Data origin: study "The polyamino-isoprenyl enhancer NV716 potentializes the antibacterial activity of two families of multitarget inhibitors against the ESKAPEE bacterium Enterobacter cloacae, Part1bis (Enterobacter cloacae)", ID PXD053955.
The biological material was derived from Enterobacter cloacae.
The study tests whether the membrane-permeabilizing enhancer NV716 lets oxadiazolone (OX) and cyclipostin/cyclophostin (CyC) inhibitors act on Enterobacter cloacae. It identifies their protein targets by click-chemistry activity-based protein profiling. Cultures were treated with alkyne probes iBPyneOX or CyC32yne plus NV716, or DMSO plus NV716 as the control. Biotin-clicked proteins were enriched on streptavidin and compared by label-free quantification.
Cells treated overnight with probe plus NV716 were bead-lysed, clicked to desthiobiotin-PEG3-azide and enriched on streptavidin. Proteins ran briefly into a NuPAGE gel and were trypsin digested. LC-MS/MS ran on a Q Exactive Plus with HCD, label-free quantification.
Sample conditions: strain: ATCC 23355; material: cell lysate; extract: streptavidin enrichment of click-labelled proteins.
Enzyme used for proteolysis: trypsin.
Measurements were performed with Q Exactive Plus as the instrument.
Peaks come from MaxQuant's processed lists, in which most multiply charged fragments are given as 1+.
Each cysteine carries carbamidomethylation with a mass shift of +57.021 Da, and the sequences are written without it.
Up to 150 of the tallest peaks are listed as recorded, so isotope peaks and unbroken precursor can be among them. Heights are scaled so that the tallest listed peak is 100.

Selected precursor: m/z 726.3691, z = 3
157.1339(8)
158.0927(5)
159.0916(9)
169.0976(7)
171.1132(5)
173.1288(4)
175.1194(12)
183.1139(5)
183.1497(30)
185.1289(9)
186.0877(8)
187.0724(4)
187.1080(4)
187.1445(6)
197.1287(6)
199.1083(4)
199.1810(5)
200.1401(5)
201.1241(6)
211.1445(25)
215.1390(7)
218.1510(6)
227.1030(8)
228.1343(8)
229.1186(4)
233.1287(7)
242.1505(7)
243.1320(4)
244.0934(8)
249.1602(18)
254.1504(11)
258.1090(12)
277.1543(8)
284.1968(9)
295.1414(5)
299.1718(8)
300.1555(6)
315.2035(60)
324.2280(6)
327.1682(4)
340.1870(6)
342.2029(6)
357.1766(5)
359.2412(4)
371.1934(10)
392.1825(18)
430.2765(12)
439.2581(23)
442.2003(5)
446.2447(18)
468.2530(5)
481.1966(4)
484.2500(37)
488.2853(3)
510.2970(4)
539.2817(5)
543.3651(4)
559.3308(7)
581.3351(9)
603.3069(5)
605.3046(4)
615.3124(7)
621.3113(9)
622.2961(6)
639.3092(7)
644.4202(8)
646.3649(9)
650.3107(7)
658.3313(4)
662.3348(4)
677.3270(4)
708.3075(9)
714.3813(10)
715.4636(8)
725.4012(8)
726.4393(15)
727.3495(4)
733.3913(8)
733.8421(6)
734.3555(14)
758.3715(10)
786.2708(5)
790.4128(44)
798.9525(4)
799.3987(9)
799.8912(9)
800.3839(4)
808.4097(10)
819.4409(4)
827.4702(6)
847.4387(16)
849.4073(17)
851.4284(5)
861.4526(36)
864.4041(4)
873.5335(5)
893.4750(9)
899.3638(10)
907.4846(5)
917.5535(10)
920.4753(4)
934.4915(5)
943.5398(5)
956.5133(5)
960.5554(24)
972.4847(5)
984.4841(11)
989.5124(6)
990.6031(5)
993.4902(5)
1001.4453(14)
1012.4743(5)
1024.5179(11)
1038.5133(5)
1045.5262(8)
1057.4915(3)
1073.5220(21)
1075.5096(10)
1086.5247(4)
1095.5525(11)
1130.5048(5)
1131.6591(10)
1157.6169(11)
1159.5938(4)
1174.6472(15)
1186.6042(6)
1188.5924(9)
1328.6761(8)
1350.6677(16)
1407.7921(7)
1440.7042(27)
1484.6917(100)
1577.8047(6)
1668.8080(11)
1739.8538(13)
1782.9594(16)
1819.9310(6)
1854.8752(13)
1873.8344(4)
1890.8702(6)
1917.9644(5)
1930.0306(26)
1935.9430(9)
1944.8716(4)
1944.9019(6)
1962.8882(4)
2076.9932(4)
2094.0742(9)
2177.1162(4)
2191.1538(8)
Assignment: AGLNEINLPELQAGSSIMPAK plus an aluminium ion in place of three protons (+23.958 Da), site not determined 90%
Precursor neutral mass: 2176.085 Da
Annotation: y2-H2O at 200.1401, y2-NH3 at 201.1241, y2 at 218.1510, b3 at 242.1505, y3 at 315.2035, internal-LPE at 340.1870, internal-ELQ at 371.1934, y4 at 446.2447, internal-PELQA at 539.2817, y5 at 559.3308, y6 at 646.3649, y7 at 733.3913, y8 at 790.4128, b8 at 849.4073, y9 at 861.4526, y10-NH3 at 972.4847, y10 at 989.5124, b10-H2O at 1057.4915, b10 at 1075.5096, b11 at 1188.5924, y13 at 1328.6761, y18-H2O at 1917.9644, y18 at 1935.9430